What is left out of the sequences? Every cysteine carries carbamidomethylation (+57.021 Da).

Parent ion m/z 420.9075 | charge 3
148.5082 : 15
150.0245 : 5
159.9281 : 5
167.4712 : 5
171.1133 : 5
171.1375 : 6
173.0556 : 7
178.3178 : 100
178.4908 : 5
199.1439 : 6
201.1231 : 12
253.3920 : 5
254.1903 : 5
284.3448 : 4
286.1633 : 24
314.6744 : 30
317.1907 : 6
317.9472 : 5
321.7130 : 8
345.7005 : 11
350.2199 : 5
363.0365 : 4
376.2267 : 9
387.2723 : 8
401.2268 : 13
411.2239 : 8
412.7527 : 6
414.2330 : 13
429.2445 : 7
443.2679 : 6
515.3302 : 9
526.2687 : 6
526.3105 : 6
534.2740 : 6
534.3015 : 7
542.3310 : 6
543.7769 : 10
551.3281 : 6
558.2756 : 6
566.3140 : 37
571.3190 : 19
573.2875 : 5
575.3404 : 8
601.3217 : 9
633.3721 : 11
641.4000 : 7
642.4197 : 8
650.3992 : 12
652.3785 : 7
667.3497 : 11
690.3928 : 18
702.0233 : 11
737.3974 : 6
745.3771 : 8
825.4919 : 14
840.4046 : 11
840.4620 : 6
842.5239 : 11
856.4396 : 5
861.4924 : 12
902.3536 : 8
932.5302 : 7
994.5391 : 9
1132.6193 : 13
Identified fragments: y6+ at 571.32, y6++ at 286.16, y7++ +G at 314.67, z4+ at 401.23, z11+ at 994.54, b3+ +LHV at 350.22, b5+ +PS at 534.30, b6+ +V at 633.37, b6++ at 317.19, b7+ +G at 690.39, b7++ at 345.70, c5+ at 551.33, c6+ +V at 650.40, c9+ +GPG at 861.49, c10+ +A at 932.53, c12++ +AQ at 566.31
Top candidate: LHVPSVGPGAAQK, probability 99%
Monoisotopic mass: 1259.6986 Da | Share of listed intensity explained: 33% | Bond coverage: 8 of 12 | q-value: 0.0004 | Measured neutral mass: 1259.701 Da

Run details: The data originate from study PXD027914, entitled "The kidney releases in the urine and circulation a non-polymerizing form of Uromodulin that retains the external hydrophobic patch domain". Conditions of this sample: organism: Homo sapiens; method: Orbitrap Fusion Lumos, trypsin digest, EThcD. Cleavage enzyme: trypsin. Fragmentation type: EThcD.